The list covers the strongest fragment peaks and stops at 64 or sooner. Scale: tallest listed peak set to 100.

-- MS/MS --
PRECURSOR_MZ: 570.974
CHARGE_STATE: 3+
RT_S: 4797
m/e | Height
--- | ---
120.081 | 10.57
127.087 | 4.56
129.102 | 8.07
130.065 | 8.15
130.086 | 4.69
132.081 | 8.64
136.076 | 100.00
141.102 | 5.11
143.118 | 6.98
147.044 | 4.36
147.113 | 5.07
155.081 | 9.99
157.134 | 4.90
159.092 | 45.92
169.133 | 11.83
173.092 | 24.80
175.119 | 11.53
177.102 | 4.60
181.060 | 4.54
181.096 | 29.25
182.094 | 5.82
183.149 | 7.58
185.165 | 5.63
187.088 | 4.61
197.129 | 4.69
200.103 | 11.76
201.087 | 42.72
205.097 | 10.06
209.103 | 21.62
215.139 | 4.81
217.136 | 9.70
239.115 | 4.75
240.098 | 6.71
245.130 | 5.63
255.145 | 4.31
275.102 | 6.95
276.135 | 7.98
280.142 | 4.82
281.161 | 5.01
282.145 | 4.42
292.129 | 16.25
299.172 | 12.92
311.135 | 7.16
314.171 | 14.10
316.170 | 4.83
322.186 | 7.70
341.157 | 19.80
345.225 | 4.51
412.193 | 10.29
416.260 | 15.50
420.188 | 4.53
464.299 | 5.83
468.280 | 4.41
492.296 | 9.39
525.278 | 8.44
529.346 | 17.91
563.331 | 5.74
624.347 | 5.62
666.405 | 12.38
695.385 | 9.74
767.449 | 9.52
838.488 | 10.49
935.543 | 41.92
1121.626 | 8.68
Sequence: YQQAVWPATHLAGIR (prob. 0.99)
Modifications: none
Elemental formula: C79H119N23O20
Calculated mass: 1709.9002 Da
Bond coverage: 11 of 14
Protein: Alpha-2-macroglobulin (PMI1851, B4EZT9)
Location: 642-656
Species: Proteus mirabilis
Neutral mass: 1709.900 Da
Order not fixed by the main ion series: Y1-Q2, A4-V5, G13-I14
Fragment ions: {"175.119": "y1 +R", "345.225": "y3 +GI", "416.260": "y4 +A", "529.346": "y5 +L", "666.405": "y6 +H", "767.449": "y7 +T", "838.488": "y8 +A", "935.543": "y9 +P", "468.280": "y9^2+", "1121.626": "y10 +W", "292.129": "b2 +YQ", "420.188": "b3 +Q", "275.102": "b2-NH3", "155.081": "internal-AT-H2O", "173.092": "internal-AT", "200.103": "internal-QA", "239.115": "internal-TH", "299.172": "internal-QAV", "322.186": "internal-HLA", "136.076": "immonium Y", "159.092": "immonium W"}

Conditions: Organisms in this study: Candida albicans and Proteus mirabilis HI4320. Sample details: strain: HI4320; medium: KBM cell culture medium; treatment: none (unconditioned medium); time: 5 h. Enzyme used for proteolysis: trypsin. Mass spectrometer: Q Exactive HF.